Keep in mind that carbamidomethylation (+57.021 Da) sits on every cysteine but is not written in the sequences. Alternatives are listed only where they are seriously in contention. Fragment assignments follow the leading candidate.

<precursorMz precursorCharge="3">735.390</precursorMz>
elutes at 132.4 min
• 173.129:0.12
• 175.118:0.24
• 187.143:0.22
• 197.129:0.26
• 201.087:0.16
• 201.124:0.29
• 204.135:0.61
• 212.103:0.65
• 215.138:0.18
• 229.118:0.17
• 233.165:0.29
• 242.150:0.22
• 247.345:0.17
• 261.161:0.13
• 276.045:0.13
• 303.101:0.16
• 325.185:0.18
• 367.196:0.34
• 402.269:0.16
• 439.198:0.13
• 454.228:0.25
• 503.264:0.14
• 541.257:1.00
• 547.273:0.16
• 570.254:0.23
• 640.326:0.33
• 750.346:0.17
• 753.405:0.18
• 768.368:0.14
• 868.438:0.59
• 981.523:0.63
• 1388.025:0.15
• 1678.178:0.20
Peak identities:
541.257	y(5)+
981.523	y(9)+
204.135	y(2)+
868.438	y(8)+
367.196	y(3)+
640.326	y(6)+
201.124	int(LD-CO)
197.129	int(TL-H2O)
454.228	y(4)+
187.143	int(TL-CO)
242.150	b(2)+
215.138	int(TL)
753.405	y(7)+
229.118	int(LD)
750.346	b(6)-H2O+
768.368	b(6)+
First choice: QLESFYIQTLLDIVSSYGK (firm, 99%)
Bonds covered: 10 of 18 | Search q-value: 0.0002 | Protein match: Beta-hexosaminidase subunit alpha (HEXA, P06865) | Residues: 350-368 | Measured neutral mass: 2203.148 Da | Residues whose order the peaks leave open: Q1-L2, E3-Y6, I7-L10, G18-K19

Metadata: Organism of origin: Homo sapiens. Sample details: strain: HBLAK; material: cultured cells; genotype: empty vector control; health: benign urothelial; medium: CnT-Prime epithelial culture medium. Protease for the digest: trypsin. MS instrument: Q Exactive | fragmentation: HCD.